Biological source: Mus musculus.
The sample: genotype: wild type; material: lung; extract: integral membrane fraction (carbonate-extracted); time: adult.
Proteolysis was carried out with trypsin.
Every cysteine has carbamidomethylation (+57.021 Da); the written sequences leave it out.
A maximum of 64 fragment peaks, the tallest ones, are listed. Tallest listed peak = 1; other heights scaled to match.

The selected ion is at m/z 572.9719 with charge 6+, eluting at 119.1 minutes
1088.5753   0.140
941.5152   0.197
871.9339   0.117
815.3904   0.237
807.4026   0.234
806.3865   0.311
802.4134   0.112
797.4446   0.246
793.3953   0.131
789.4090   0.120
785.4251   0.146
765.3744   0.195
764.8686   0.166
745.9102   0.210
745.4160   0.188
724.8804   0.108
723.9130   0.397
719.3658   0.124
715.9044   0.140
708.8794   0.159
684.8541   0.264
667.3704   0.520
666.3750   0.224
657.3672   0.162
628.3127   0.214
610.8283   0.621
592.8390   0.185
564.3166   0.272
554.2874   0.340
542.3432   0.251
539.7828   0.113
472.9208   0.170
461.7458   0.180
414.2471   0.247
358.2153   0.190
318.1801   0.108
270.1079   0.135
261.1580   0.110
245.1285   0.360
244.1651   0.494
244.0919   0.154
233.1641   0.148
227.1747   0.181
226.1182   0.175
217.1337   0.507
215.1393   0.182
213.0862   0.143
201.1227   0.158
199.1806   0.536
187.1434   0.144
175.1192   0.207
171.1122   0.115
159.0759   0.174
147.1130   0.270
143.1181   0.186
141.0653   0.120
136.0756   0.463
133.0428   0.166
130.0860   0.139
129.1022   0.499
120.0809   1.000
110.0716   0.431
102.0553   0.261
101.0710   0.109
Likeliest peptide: NELHSALQHPQLCTLPFLILANHQDKPAAR
Match probability: 99%
Calculated monoisotopic mass: 3431.7885 Da | Share of listed intensity explained: 66% | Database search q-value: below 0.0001 | Species: Mus musculus | Measured neutral mass: 3431.788 Da
Identified fragments:
1088.5753   0.140 <unassigned>
941.5152   0.197 <unassigned>
871.9339   0.117 <b15++>
815.3904   0.237 <b14++>
807.4026   0.234 <unassigned>
806.3865   0.311 <b14-H2O++>
802.4134   0.112 <unassigned>
797.4446   0.246 <y14++>
793.3953   0.131 <unassigned>
789.4090   0.120 <unassigned>
785.4251   0.146 <y7>
765.3744   0.195 <b13++ 13C>
764.8686   0.166 <b13++>
745.9102   0.210 <unassigned>
745.4160   0.188 <unassigned>
724.8804   0.108 <unassigned>
723.9130   0.397 <y13++>
719.3658   0.124 <unassigned>
715.9044   0.140 <unassigned>
708.8794   0.159 <unassigned>
684.8541   0.264 <b12++>
667.3704   0.520 <y12++>
666.3750   0.224 <unassigned>
657.3672   0.162 <y6>
628.3127   0.214 <b11++>
610.8283   0.621 <y11++>
592.8390   0.185 <unassigned>
564.3166   0.272 <y15+++>
554.2874   0.340 <y10++>
542.3432   0.251 <y5>
539.7828   0.113 <unassigned>
472.9208   0.170 <unassigned>
461.7458   0.180 <y8++>
414.2471   0.247 <y4>
358.2153   0.190 <LPF internal>
318.1801   0.108 <unassigned>
270.1079   0.135 <unassigned>
261.1580   0.110 <FL internal>
245.1285   0.360 <PF internal>
244.1651   0.494 <unassigned>
244.0919   0.154 <b2>
233.1641   0.148 <FL-CO internal>
227.1747   0.181 <LI internal>
226.1182   0.175 <PQ internal>
217.1337   0.507 <PF-CO internal>
215.1393   0.182 <TL internal>
213.0862   0.143 <unassigned>
201.1227   0.158 <unassigned>
199.1806   0.536 <LI-CO internal>
187.1434   0.144 <TL-CO internal>
175.1192   0.207 <y1>
171.1122   0.115 <unassigned>
159.0759   0.174 <SA internal>
147.1130   0.270 <unassigned>
143.1181   0.186 <unassigned>
141.0653   0.120 <SA-H2O internal>
136.0756   0.463 <unassigned>
133.0428   0.166 <C(cam) immonium>
130.0860   0.139 <unassigned>
129.1022   0.499 <unassigned>
120.0809   1.000 <F immonium>
110.0716   0.431 <H immonium>
102.0553   0.261 <E immonium>
101.0710   0.109 <Q immonium>